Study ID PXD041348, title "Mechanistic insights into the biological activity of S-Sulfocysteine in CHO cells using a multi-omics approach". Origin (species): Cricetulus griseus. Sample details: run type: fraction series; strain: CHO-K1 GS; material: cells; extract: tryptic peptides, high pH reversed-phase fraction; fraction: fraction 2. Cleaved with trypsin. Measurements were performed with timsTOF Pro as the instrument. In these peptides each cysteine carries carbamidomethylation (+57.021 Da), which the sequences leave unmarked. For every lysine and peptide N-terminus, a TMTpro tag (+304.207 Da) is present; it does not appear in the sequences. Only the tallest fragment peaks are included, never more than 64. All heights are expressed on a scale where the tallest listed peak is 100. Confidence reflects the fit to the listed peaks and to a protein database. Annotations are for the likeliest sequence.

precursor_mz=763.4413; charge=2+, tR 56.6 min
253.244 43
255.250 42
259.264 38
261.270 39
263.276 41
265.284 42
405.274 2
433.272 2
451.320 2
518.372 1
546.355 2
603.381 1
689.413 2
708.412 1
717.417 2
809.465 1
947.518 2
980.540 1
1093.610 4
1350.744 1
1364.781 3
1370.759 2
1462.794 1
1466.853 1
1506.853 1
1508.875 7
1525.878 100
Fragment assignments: 451.320 = y_1+; 708.412 = y_3+; 809.465 = y_4+; 980.540 = y_6+; 1093.610 = y_7+; 433.272 = b_1+; 546.355 = b_2+; 603.381 = b_3+; 717.417 = b_4+; 947.518 = b_6+; 405.274 = a_1+; 518.372 = a_2+; 1525.878 = p+
First choice: QIGNTEQK [90%]
Calculated mass: 1524.8757 Da
Explained intensity: 32%
Bond coverage: 7 of 7
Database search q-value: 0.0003
Precursor neutral mass: 1524.868 Da